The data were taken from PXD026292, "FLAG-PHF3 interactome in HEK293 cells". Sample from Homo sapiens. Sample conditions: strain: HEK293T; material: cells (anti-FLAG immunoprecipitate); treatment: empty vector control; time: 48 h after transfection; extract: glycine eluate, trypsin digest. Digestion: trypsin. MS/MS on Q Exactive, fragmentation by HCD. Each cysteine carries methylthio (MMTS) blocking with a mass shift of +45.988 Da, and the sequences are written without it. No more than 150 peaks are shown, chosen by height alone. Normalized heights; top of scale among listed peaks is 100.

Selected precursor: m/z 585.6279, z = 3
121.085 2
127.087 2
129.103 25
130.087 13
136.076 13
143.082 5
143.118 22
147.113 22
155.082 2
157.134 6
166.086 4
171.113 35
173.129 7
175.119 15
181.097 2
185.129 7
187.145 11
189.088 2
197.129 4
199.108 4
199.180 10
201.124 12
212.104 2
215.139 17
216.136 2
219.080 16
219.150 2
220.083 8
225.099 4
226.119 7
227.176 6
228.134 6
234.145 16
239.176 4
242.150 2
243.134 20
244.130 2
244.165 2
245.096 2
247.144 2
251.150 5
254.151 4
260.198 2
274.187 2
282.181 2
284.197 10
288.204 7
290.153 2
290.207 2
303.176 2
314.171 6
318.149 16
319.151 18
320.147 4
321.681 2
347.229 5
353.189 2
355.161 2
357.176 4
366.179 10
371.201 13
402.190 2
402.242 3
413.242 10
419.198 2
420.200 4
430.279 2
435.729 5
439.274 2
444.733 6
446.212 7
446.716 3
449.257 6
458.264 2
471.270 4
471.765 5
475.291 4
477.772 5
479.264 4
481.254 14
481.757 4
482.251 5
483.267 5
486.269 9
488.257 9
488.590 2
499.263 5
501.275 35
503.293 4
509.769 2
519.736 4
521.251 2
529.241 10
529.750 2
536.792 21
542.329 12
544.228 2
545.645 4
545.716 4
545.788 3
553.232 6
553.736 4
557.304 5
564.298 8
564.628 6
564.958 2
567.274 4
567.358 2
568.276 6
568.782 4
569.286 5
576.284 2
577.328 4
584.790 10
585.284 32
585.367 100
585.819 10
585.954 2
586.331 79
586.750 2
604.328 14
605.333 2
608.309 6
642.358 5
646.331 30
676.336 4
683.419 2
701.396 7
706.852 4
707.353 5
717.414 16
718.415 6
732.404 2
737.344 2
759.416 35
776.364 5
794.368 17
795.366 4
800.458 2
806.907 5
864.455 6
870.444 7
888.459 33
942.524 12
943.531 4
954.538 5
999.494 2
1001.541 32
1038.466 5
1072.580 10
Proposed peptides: {"VEHLEEGPM[Oxidation]IEQLSK": "99%"}
Theoretical neutral mass: 1753.8557 Da
Precursor error: +3.5 ppm
Explained intensity: 21%
Backbone bonds with an ion: 12 of 14
Species: Homo sapiens
Measured neutral mass: 1753.862 Da
Order not shown by the fragments: V1-H3
Peak annotations:
129.103 → y1-H2O
130.087 → y1-NH3
147.113 → y1
201.124 → a2
216.136 → y2-H2O
234.145 → y2
347.229 → y3
366.179 → b3
446.212 → b8++
446.716 → b8++ iso1
449.257 → y8-CH4SO++
458.264 → y4-NH3
475.291 → y4
479.264 → b4
481.254 → y8++
481.757 → y8++ iso1
509.769 → y9++
519.736 → b9++
564.298 → precursor-CH4SO+++
564.628 → precursor-CH4SO+++ iso1
564.958 → precursor-CH4SO+++ iso2
567.274 → b10-H2O++
576.284 → b10++
604.328 → y5
605.333 → y5 iso1
608.309 → b5
717.414 → y6
718.415 → y6 iso1
737.344 → b6
776.364 → b7-H2O
794.368 → b7
795.366 → b7 iso1
800.458 → y7-CH4SO
864.455 → y7
1038.466 → b9